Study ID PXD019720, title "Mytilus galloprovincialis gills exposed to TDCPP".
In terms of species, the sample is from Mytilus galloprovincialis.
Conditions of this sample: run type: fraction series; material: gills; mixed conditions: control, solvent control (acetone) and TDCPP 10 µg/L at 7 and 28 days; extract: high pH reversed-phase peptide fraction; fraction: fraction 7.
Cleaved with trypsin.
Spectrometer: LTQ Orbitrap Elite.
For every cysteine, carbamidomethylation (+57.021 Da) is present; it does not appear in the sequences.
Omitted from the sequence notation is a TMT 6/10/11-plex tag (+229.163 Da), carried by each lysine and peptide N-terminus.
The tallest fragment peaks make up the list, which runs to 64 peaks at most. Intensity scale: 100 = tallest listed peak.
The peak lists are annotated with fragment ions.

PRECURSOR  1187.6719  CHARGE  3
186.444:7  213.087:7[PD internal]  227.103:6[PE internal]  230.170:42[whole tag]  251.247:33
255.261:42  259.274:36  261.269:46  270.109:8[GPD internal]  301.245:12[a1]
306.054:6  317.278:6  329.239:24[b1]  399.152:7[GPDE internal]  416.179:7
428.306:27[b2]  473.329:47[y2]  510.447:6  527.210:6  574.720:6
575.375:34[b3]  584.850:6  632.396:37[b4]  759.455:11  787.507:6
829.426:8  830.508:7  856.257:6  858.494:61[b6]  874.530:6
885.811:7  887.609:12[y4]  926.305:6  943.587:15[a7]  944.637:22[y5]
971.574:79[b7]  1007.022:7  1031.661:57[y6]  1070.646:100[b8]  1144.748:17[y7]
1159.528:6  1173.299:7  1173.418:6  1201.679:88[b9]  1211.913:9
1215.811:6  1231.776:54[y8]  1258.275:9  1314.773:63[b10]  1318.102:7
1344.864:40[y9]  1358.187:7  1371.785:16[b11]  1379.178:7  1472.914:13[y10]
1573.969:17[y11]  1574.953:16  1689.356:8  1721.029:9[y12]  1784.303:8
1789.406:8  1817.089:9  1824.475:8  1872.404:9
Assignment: VVFGPELVMLGPDEQFTQLSLSGGKPK
Match confidence: 99%
Precursor mass error: +0.2 ppm
Share of listed intensity explained: 70%
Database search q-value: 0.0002
Protein match: Major vault protein (MGAL_10B062589, A0A8B6C847)
Position in protein: 481-507
Taxon: Mytilus galloprovincialis
Observed mass: 3559.994 Da